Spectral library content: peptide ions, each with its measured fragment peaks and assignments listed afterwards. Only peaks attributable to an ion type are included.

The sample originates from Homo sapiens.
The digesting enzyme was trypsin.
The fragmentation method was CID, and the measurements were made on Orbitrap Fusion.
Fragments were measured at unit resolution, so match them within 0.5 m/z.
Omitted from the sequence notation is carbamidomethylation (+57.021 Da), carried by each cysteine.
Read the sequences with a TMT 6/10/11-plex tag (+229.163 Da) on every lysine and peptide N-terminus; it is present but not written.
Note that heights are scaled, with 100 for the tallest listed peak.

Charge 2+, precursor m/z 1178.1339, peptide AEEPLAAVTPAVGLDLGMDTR
692.3 (100) (y6);
1244.6 (77) (y12);
1010.5 (74) (b8);
1346.6 (74) (y13 M+1);
559.2 (74) (b3);
1345.7 (70) (y13);
911.5 (68) (b7);
1111.6 (67) (b9);
840.4 (66) (b6);
1796.9 (50) (y18);
1445.7 (48) (y14 M+1);
1663.9 (45) (b15);
912.5 (44) (b7 M+1);
1444.7 (44) (y14);
693.3 (42) (y6 M+1);
769.4 (39) (b5);
1515.7 (37) (y15);
430.2 (35) (b2);
977.5 (32) (y9);
1378.8 (26) (b12);
841.5 (24) (b6 M+1);
978.4 (21) (y9 M+1);
1093.6 (20) (b9-H2O);
560.2 (20) (b3 M+1);
1226.6 (17) (y12-H2O);
1586.8 (16) (y16);
1549.8 (15) (b14 M+1);
1076.3 (14) (y10);
1279.7 (14) (b11);
1147.4 (14) (y11);
1280.6 (13) (b11 M+1);
1548.8 (13) (b14);
1407.7 (13) (a13);
531.2 (12) (a3);
807.3 (11) (y7);
656.3 (11) (b4);
1148.5 (10) (y11 M+1);
812.4 (10) (a6);
770.3 (10) (b5 M+1);
1925.9 (10) (y19);
1908.8 (9) (y19-NH3)
Match confidence: 90%

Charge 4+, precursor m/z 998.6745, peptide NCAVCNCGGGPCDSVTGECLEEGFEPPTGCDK
502.3 (100) (y7++);
1495.2 (56) (b25++);
1003.5 (30) (y7);
1078.1 (21) (y17++);
674.3 (16) (b4);
1357.4 (16) (y22++ or b23++);
910.5 (13) (b15-H2O++);
1279.5 (12) (b10 or y9);
1004.4 (12) (y7 M+1);
1430.9 (12) (b24++);
1108.5 (9) (b7);
1328.6 (8) (b22++);
1222.5 (8) (b9);
1027.6 (8) (y16++);
1132.5 (8) (y8);
969.9 (7) (b16++);
708.3 (7) (y4);
948.3 (6) (b6);
834.3 (6) (b5);
376.2 (6) (y1);
1054.0 (6) (b18-H2O++);
1199.6 (5) (b20++);
1228.7 (5) (y20++);
809.4 (5) (y5);
906.4 (4) (y6);
1063.1 (4) (b18++);
1223.6 (4) (b9 M+1);
1165.3 (4) (b8);
566.9 (4) (y8++);
575.2 (4) (b3);
1133.3 (3) (y8 M+1);
934.5 (3) (y14++);
1442.7 (3) (y25++);
1171.2 (3) (y19++);
1414.2 (3) (y24++)
Match confidence: 99%

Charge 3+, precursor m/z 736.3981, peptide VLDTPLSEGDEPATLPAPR
875.6 (100) (b15-H2O++);
440.2 (70) (y4);
822.5 (37) (y8);
553.3 (28) (y5);
1385.7 (18) (b11);
884.6 (17) (b15++);
819.0 (16) (b14-H2O++);
868.4 (15) (b6);
693.4 (13) (b11++);
658.3 (13) (b4);
823.6 (12) (y8 M+1);
411.9 (10) (y8++);
1386.6 (10) (b11 M+1);
730.4 (9) (parent-H2O+++);
828.4 (8) (b14++);
533.6 (8) (y10++);
654.2 (8) (y6)
Match confidence: 99%